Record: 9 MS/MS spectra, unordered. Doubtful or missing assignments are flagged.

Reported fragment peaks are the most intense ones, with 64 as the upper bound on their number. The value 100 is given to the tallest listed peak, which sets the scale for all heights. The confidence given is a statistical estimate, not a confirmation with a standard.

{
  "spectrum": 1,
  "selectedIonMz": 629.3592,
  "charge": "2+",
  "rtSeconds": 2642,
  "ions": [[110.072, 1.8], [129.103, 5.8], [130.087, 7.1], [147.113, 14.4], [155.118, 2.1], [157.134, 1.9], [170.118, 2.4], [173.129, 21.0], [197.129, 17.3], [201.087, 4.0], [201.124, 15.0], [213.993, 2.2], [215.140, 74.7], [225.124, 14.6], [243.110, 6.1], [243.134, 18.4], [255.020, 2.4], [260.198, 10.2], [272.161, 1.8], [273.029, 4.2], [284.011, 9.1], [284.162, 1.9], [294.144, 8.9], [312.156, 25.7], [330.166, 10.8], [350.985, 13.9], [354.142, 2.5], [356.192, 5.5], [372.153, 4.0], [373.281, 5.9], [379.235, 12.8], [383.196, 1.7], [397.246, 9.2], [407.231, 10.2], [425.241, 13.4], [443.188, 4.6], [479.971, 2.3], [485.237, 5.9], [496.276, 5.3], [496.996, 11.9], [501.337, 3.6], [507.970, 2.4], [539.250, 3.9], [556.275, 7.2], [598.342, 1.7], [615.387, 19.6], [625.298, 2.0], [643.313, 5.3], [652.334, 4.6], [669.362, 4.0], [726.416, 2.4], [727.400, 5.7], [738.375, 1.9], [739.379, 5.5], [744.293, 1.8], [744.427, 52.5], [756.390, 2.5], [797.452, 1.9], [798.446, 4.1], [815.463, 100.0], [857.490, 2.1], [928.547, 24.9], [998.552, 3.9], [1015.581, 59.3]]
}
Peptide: ELSLAENQLLK
Estimated confidence: 0.99
Modified residues: none; Calculated mass: 1256.6976 Da; Mass error: +4.9 ppm; Intensity explained: 77%; Order not shown by the fragments: E1-L2
Annotation: {"147.113": "y1+ +K", "260.198": "y2+ +L", "373.281": "y3+ +L", "501.337": "y4+ +Q", "615.387": "y5+ +N", "744.427": "y6+ +E", "815.463": "y7+ +A", "928.547": "y8+ +L", "1015.581": "y9+ +S", "243.134": "b2+ +EL", "330.166": "b3+ +S", "129.103": "y1-H2O+", "130.087": "y1-NH3+", "726.416": "y6-H2O+", "727.400": "y6-NH3+", "797.452": "y7-H2O+", "998.552": "y9-NH3+", "225.124": "b2-H2O+", "312.156": "b3-H2O+", "425.241": "b4-H2O+", "496.276": "b5-H2O+", "215.140": "a2+", "173.129": "int(LS-CO)", "201.087": "int(AE)", "201.124": "int(LS)", "243.110": "int(NQ)", "272.161": "int(SLA)", "354.142": "int(ENQ-H2O)", "356.192": "int(NQL)", "372.153": "int(ENQ)", "443.188": "int(AENQ)", "485.237": "int(ENQL)"}

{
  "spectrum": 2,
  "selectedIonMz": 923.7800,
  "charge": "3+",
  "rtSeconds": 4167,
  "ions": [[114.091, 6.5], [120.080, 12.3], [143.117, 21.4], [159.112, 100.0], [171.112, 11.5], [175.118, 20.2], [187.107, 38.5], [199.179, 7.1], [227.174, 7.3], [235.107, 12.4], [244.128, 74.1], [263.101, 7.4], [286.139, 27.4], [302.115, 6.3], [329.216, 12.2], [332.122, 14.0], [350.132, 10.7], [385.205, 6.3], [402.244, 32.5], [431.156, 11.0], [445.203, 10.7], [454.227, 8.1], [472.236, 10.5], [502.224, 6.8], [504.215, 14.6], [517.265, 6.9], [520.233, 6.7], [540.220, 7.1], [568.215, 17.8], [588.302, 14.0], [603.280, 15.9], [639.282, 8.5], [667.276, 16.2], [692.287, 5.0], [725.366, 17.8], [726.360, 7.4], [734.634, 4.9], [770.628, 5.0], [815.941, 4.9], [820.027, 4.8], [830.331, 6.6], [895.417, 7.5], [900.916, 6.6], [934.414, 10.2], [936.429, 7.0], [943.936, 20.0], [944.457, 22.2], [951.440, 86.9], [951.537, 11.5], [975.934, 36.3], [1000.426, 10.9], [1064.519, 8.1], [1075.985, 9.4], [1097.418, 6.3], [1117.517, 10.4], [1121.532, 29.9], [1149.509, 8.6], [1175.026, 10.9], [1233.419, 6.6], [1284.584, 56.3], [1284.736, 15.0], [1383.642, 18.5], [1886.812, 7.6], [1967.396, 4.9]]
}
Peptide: SVGLDFSLPGM[Oxidation]EHVYGIPEHADNLR
Estimated confidence: 0.90
Modified residues: oxidation on M11; Calculated mass: 2768.3228 Da; Mass error: -1.7 ppm; Intensity explained: 41%; Order not shown by the fragments: S1-V2, L4-D5, F6-E19, N23-L24
Annotation: {"175.118": "y1+ +R", "402.244": "y3+ +NL", "517.265": "y4+ +D", "588.302": "y5+ +A", "725.366": "y6+ +H", "187.107": "b2+ +SV", "244.128": "b3+ +G", "472.236": "b5+ +LD", "454.227": "b5-H2O+", "159.112": "a2+", "286.139": "int(GLD)", "302.115": "int(PGM[Oxidation])", "332.122": "int(DFS-H2O)", "350.132": "int(DFS)", "385.205": "int(VGLD)", "431.156": "int(PGM[Oxidation]E)", "568.215": "int(PGM[Oxidation]EH)", "120.080": "immonium F"}

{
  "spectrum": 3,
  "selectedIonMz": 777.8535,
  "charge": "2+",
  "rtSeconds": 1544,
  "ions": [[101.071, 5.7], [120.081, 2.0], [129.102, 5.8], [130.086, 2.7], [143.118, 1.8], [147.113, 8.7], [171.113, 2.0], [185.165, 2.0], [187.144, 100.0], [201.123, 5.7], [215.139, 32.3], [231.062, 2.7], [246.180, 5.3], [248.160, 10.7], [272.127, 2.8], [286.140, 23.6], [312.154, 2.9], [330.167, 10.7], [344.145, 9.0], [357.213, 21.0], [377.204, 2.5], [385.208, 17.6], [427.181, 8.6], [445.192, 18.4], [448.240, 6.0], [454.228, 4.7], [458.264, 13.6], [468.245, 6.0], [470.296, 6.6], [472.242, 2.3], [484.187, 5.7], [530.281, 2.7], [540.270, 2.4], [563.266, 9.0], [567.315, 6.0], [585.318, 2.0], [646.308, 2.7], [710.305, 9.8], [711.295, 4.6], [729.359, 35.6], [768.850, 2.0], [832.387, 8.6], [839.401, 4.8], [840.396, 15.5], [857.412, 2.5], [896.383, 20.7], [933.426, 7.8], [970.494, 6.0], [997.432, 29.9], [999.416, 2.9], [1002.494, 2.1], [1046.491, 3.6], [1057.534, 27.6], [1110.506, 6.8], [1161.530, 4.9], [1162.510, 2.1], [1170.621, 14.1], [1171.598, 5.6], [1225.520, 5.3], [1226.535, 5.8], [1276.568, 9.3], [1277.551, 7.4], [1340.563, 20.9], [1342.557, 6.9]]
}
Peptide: TLDDLTWM[Oxidation]DAETK
Estimated confidence: 0.99
Modified residues: oxidation on M8; Calculated mass: 1553.6919 Da; Mass error: +0.3 ppm; Intensity explained: 54%; Order not shown by the fragments: T1-L2
Annotation: {"147.113": "y1+ +K", "248.160": "y2+ +T", "377.204": "y3+ +E", "448.240": "y4+ +A", "563.266": "y5+ +D", "710.305": "y6+ +M[Oxidation]", "896.383": "y7+ +W", "997.432": "y8+ +T", "1110.506": "y9+ +L", "1340.563": "y11+ +DD", "215.139": "b2+ +TL", "330.167": "b3+ +D", "445.192": "b4+ +D", "129.102": "y1-H2O+", "130.086": "y1-NH3+", "646.308": "y6-CH4SO+", "832.387": "y7-CH4SO+", "933.426": "y8-CH4SO+", "1276.568": "y11-CH4SO+", "312.154": "b3-H2O+", "427.181": "b4-H2O+", "540.270": "b5-H2O+", "187.144": "a2+", "768.850": "precursor-H2O++", "231.062": "int(DD)", "344.145": "int(LDD)"}

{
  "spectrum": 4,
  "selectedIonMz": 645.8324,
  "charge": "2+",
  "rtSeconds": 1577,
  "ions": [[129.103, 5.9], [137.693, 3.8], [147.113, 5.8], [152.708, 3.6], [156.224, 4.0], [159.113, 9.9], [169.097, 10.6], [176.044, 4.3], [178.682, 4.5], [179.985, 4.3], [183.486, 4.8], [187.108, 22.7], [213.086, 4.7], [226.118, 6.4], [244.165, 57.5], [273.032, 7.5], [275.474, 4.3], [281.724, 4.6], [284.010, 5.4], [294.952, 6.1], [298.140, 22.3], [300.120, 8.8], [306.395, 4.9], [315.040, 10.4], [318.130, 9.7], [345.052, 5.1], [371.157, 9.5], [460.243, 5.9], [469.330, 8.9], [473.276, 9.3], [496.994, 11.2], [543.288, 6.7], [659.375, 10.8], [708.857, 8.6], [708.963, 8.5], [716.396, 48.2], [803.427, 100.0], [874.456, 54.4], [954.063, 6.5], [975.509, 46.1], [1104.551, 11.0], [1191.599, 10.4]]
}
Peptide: VSETASGSVTQPK
Estimated confidence: 0.99
Modified residues: none; Calculated mass: 1289.6463 Da; Mass error: +3.0 ppm; Intensity explained: 75%; Order not shown by the fragments: S8-V9, T10-Q11
Annotation: {"147.113": "y1+ +K", "244.165": "y2+ +P", "473.276": "y4+ +TQ", "659.375": "y6+ +SV", "716.396": "y7+ +G", "803.427": "y8+ +S", "874.456": "y9+ +A", "975.509": "y10+ +T", "1104.551": "y11+ +E", "1191.599": "y12+ +S", "187.108": "b2+ +VS", "129.103": "y1-H2O+", "169.097": "b2-H2O+", "298.140": "b3-H2O+", "159.113": "a2+", "226.118": "int(QP)", "300.120": "int(SET-H2O)", "318.130": "int(SET)"}

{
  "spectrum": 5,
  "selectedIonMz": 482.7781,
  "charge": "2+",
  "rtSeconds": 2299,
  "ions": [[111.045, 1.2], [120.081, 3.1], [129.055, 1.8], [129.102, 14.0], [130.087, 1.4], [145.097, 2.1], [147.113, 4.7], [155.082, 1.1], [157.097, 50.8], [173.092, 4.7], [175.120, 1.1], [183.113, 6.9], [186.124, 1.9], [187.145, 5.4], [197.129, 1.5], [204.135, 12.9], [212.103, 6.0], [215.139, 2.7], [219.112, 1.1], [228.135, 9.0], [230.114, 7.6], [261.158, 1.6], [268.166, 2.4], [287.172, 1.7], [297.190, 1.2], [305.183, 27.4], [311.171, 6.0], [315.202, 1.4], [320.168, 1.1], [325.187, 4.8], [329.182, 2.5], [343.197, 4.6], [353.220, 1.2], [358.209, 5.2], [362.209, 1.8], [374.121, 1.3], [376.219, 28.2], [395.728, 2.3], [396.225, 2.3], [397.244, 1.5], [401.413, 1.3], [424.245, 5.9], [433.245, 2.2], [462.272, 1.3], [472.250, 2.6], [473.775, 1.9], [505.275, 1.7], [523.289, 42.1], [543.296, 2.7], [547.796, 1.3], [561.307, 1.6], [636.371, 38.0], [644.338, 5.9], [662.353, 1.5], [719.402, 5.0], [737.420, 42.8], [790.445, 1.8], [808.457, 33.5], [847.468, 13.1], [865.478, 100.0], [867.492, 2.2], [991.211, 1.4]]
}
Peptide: VGATLFATGK
Estimated confidence: 0.99
Modified residues: none; Calculated mass: 963.5389 Da; Mass error: +2.8 ppm; Intensity explained: 89%; Order not shown by the fragments: none
Annotation: {"147.113": "y1+ +K", "204.135": "y2+ +G", "305.183": "y3+ +T", "376.219": "y4+ +A", "523.289": "y5+ +F", "636.371": "y6+ +L", "737.420": "y7+ +T", "808.457": "y8+ +A", "865.478": "y9+ +G", "433.245": "y9++", "157.097": "b2+ +VG", "228.135": "b3+ +A", "329.182": "b4+ +T", "130.087": "y1-NH3+", "186.124": "y2-H2O+", "287.172": "y3-H2O+", "358.209": "y4-H2O+", "505.275": "y5-H2O+", "790.445": "y8-H2O+", "395.728": "y8-H2O++", "847.468": "y9-H2O+", "311.171": "b4-H2O+", "129.102": "a2+", "473.775": "precursor-H2O++", "145.097": "int(AT-CO)", "155.082": "int(AT-H2O)", "173.092": "int(AT)", "187.145": "int(TL-CO)", "197.129": "int(TL-H2O)", "212.103": "int(GAT-H2O)", "215.139": "int(TL)", "219.112": "int(FA)", "230.114": "int(GAT)", "261.158": "int(LF)", "343.197": "int(GATL)", "362.209": "int(TLF)", "120.081": "immonium F"}

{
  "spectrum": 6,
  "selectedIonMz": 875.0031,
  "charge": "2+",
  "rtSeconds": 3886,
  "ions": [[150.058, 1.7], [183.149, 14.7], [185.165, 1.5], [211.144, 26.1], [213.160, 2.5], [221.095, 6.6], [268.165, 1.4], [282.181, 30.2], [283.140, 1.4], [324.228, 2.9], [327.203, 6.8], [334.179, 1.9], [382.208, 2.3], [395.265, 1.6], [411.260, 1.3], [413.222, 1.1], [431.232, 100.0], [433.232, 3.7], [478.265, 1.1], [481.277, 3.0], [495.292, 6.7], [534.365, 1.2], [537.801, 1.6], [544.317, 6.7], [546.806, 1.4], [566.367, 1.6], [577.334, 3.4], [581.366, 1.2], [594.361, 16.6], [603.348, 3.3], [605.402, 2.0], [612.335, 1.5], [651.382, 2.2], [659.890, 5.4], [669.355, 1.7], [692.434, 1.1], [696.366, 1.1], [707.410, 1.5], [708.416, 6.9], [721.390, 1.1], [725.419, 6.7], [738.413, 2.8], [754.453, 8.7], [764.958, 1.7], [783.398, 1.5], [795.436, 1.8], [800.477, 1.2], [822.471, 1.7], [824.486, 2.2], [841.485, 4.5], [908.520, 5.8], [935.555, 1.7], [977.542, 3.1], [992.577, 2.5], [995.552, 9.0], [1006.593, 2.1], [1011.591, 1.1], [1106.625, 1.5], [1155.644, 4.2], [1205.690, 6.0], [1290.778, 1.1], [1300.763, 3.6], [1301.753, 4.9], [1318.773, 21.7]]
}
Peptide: VINPAVGSGLSPLLPLAM
Estimated confidence: 0.99
Modified residues: none; Calculated mass: 1747.9906 Da; Mass error: +0.6 ppm; Intensity explained: 85%; Order not shown by the fragments: V1-I2, P4-A5, P12-L13
Annotation: {"150.058": "y1+ +M", "221.095": "y2+ +A", "334.179": "y3+ +L", "431.232": "y4+ +P", "544.317": "y5+ +L", "754.453": "y7+ +PL", "841.485": "y8+ +S", "1011.591": "y10+ +GL", "1155.644": "y12+ +GS", "213.160": "b2+ +VI", "327.203": "b3+ +N", "495.292": "b5+ +PA", "594.361": "b6+ +V", "651.382": "b7+ +G", "738.413": "b8+ +S", "795.436": "b9+ +G", "908.520": "b10+ +L", "995.552": "b11+ +S", "1205.690": "b13+ +PL", "1318.773": "b14+ +L", "413.222": "y4-H2O+", "478.265": "b5-NH3+", "577.334": "b6-NH3+", "721.390": "b8-NH3+", "977.542": "b11-H2O+", "1300.763": "b14-H2O+", "1301.753": "b14-NH3+", "185.165": "a2+", "566.367": "a6+", "1290.778": "a14+", "183.149": "int(PL-CO)", "211.144": "int(PL)", "268.165": "int(PAV)", "282.181": "int(PLA)", "283.140": "int(NPA)", "324.228": "int(PLL)", "382.208": "int(NPAV)", "395.265": "int(LPLA)", "411.260": "int(LSPL)", "534.365": "int(PLLPL)", "605.402": "int(PLLPLA)"}

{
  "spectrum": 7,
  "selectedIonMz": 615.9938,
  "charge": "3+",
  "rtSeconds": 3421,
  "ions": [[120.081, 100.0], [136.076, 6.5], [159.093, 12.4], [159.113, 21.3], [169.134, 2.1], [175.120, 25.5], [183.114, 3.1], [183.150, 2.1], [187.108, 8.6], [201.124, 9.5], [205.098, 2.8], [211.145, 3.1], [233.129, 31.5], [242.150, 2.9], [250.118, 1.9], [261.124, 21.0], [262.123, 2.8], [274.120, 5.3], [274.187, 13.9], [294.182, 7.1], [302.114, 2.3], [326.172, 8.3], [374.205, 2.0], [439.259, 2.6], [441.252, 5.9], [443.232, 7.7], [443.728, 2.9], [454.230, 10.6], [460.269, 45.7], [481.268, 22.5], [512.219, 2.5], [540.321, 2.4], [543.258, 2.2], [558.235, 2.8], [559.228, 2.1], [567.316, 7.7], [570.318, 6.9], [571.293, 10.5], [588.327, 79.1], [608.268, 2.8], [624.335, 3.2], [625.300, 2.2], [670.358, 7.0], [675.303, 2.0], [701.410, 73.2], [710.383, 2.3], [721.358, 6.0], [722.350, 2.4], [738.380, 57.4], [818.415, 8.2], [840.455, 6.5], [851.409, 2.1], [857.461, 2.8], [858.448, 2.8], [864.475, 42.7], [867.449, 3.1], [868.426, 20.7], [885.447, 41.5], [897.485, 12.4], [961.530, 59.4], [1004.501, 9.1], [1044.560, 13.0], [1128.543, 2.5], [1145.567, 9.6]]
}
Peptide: LPVEQGNFPYLQWVR
Estimated confidence: 0.99
Modified residues: none; Calculated mass: 1844.9574 Da; Mass error: +1.2 ppm; Intensity explained: 81%; Order not shown by the fragments: L1-P2, V3-E4
Annotation: {"175.120": "y1+ +R", "274.187": "y2+ +V", "460.269": "y3+ +W", "588.327": "y4+ +Q", "701.410": "y5+ +L", "864.475": "y6+ +Y", "961.530": "y7+ +P", "481.268": "y7++", "818.415": "y13++", "211.145": "b2+ +LP", "439.259": "b4+ +VE", "567.316": "b5+ +Q", "624.335": "b6+ +G", "738.380": "b7+ +N", "885.447": "b8+ +F", "1145.567": "b10+ +PY", "570.318": "y4-H2O+", "721.358": "b7-NH3+", "868.426": "b8-NH3+", "1128.543": "b10-NH3+", "183.150": "a2+", "710.383": "a7+", "233.129": "int(PY-CO)", "242.150": "int(LQ)", "261.124": "int(PY)", "326.172": "int(PVE)", "374.205": "int(PYL)", "454.230": "int(PVEQ)", "625.300": "int(PVEQGN)", "120.081": "immonium F", "136.076": "immonium Y", "159.093": "immonium W"}

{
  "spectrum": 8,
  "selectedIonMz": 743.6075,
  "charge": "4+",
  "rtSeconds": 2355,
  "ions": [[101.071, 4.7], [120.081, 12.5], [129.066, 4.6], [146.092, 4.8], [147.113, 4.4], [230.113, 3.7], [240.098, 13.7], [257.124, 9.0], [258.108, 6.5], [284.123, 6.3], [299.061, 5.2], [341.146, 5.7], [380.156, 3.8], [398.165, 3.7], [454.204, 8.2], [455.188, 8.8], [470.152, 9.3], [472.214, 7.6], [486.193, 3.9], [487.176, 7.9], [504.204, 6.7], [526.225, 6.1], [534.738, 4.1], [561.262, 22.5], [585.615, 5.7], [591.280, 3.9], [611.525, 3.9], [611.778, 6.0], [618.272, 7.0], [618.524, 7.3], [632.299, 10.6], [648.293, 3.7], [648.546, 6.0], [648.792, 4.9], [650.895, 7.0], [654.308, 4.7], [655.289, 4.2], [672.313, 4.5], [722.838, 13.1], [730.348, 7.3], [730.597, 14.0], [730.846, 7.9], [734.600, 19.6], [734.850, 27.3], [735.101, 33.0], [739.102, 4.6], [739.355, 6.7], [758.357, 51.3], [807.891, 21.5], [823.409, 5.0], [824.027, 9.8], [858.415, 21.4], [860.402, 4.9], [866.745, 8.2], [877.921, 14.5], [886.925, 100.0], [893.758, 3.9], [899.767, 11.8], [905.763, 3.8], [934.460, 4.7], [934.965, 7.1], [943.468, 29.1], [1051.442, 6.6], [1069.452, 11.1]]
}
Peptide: WQRQEN[Deamidated]DKLGTVATYRGPSEGFTSDK
Estimated confidence: 0.35
Close rivals: WQ[Deamidated]RQENDKLGTVATYRGPSEGFTSDK, probability 0.25; WQRQ[Deamidated]ENDKLGTVATYRGPSEGFTSDK, probability 0.25; WQRQENDKLGTVATYRGPSEGFTSDK as its M+1 isotope, probability 0.05
Annotation, assuming the first: {"147.113": "y1+ +K", "654.308": "y6+", "672.313": "y12++", "722.838": "y13++ +T", "758.357": "y14++ +A", "807.891": "y15++ +V", "858.415": "y16++ +T", "886.925": "y17++ +G", "943.468": "y18++ +L", "877.921": "y17-H2O++", "934.460": "y18-H2O++", "739.102": "precursor-H2O++++", "739.355": "precursor-NH3++++", "230.113": "int(QE-CO)", "240.098": "int(QE-H2O)", "258.108": "int(QE)", "101.071": "immonium Q", "120.081": "immonium F", "934.965": "y18-H2O++ isotope"}

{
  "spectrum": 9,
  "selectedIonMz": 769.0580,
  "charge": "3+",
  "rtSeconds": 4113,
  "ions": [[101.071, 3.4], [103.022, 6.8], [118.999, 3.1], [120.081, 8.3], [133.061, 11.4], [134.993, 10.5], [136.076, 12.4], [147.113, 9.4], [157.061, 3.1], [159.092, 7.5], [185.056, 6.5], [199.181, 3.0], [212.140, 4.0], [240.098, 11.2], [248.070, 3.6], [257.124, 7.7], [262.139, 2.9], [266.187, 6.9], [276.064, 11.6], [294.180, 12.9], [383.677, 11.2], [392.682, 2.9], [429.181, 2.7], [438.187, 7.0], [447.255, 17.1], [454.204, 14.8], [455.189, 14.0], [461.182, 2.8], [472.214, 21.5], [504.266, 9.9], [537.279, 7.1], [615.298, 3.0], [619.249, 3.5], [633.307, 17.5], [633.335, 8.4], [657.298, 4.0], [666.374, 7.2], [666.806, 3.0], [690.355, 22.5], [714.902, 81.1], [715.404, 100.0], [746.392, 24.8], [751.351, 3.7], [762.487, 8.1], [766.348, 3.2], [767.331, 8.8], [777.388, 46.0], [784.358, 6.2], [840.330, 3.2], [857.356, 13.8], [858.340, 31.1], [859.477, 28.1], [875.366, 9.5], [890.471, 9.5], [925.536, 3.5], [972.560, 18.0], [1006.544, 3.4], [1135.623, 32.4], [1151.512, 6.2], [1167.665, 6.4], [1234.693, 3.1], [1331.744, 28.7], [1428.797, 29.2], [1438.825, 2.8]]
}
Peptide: [Acetyl]-SESKDC[Carbamidomethyl]KPPVYLLLELEDK
Estimated confidence: 0.98
Modified residues: acetylation on the N-terminus and carbamidomethylation on C6; Calculated mass: 2304.1559 Da; Mass error: -1.6 ppm; Intensity explained: 50%; Order not shown by the fragments: S1-K7, L16-E17
Annotation: {"147.113": "y1+ +K", "262.139": "y2+ +D", "504.266": "y4+ +LE", "633.307": "y5+ +E", "746.392": "y6+ +L", "859.477": "y7+ +L", "972.560": "y8+ +L", "1135.623": "y9+ +Y", "1234.693": "y10+ +V", "1331.744": "y11+ +P", "666.374": "y11++", "1428.797": "y12+ +P", "714.902": "y12++", "615.298": "y5-H2O+", "294.180": "int(PPV)", "136.076": "immonium Y", "715.404": "y12++ isotope"}

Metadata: Sample source (organism): Homo sapiens. Fragmentation type: HCD.